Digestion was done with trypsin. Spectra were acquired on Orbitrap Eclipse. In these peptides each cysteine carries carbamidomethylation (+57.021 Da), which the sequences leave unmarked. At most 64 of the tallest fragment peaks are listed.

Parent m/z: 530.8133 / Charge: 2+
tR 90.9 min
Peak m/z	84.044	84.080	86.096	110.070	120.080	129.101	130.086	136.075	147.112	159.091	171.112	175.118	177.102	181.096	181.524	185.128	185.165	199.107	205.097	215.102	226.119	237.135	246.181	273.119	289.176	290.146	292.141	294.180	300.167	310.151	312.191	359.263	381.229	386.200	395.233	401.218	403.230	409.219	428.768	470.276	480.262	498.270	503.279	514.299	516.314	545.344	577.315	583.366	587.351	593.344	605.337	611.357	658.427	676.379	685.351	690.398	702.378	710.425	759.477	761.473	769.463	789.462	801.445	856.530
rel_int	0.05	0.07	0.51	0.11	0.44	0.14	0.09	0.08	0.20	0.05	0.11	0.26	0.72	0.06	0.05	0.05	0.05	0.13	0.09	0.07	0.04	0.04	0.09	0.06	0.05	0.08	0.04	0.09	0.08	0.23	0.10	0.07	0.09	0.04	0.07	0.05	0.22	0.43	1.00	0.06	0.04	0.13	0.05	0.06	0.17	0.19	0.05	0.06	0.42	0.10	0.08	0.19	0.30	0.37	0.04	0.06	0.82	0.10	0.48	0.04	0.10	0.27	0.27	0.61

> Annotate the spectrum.
147.11 y1; 246.18 y2; 359.26 y3; 545.34 y4; 658.43 y5; 759.48 y6; 856.53 y7; 428.77 y7++; 205.10 b2; 129.10 y1-H2O; 130.09 y1-NH3; 498.27 b5-H2O; 177.10 a2; 171.11 int(PT-CO); 181.10 int(PT-H2O); 199.11 int(PT); 294.18 int(PTI-H2O); 312.19 int(PTI); 401.22 int(TIW); 514.30 int(TIWL); 611.36 int(PTIWL); 710.43 int(PTIWLV); 84.08 imm K-NH3; 86.10 imm L/I; 120.08 imm F; 159.09 imm W

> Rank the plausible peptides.
GFPTIWLVK
Est. probability: 99%
Looks chimeric with: ATHVPVALVDALLDR, 3+, precursor 530.64. Ions: 175.12 y1; 290.15 y2; 310.15 b3; 403.23 y3; 409.22 b4; 516.31 y4; 587.35 y5; 605.34 b6; 676.38 b7; 702.38 y6; 789.46 b8; 801.45 y7